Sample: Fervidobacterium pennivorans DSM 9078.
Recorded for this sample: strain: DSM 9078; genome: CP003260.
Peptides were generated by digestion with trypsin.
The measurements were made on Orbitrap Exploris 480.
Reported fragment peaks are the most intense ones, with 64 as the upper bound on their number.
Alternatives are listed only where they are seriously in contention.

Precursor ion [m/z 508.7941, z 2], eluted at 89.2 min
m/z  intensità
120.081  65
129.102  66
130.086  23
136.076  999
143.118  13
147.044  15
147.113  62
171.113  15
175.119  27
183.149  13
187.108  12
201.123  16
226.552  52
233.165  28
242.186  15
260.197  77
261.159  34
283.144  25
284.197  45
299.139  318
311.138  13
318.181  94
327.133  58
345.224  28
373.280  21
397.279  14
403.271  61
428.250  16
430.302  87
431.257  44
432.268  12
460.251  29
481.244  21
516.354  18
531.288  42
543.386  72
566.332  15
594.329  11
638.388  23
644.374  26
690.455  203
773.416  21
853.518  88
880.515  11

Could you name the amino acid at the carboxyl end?
K, lysine.

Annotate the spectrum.
Imm-Y 136.076
a2 299.139
y6 690.455
internal FLG 318.181
y7 853.518
y4 430.302
y2 260.197
y5 543.386
y1-H2O 129.102
Imm-F 120.081
y1 147.113
b2 327.133
internal LGL 284.197
internal FL 261.159
internal FL-CO 233.165
internal YF-CO 283.144
y1-NH3 130.086
internal YFLG 481.244
y3 373.280
internal LG 171.113
y2-H2O 242.186
internal LGLL 397.279
internal YF 311.138
internal LG-CO 143.118

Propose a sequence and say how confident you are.
YYFLGLLK (prob. 99%)

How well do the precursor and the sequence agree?
Calc. m/z 508.7944, error -0.6 ppm.

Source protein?
Methyl-accepting chemotaxis protein (Ferpe_0419, H9UAL6), residues 139 to 146.